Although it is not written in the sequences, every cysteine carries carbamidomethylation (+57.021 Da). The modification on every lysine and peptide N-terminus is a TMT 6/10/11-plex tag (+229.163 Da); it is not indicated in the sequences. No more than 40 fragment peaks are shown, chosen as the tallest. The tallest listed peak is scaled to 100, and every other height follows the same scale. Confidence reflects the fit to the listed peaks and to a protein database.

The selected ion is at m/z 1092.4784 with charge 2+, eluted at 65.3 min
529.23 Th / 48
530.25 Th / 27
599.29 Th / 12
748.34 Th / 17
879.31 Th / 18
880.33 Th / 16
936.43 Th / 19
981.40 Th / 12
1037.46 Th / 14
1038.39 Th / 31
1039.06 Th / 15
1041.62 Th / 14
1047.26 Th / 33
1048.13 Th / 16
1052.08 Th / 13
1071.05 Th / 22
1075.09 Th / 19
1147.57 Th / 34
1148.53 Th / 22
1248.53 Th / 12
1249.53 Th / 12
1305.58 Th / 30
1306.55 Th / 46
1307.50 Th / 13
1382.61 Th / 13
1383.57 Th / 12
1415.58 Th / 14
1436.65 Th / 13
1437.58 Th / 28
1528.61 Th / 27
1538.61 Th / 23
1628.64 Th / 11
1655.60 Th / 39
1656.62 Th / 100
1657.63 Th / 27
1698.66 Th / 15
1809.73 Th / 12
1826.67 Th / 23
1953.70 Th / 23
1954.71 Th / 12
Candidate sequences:
1. EQCTMGTGCCLQPAEGR (very likely)
PTMs: only the fixed ones; Chemical formula: C82[13C]4H143N26[15N]O31S4; Calculated monoisotopic mass: 2182.9431 Da; Precursor error: -0.4 ppm; Share of listed intensity explained: 29%; Backbone bonds with an ion: 5 of 16; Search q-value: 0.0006; Neutral mass: 2182.942 Da
Annotation: 529.23 (y5+), 1655.60 (b12+), 1147.57 (y10+), 1305.58 (y12+), 1148.53 (y10+ M+1), 936.43 (b6+), 879.31 (b5+), 748.34 (b4+), 1037.46 (b7+), 1436.65 (y13+), 1248.53 (y11+)

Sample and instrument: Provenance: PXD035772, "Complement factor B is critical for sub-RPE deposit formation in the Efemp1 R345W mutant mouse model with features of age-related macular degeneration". Organism: Mus musculus. Digest: trypsin. Note that the data were acquired on Orbitrap Fusion Lumos with CID fragmentation. Low-resolution MS/MS; allow 0.5 m/z on fragment masses.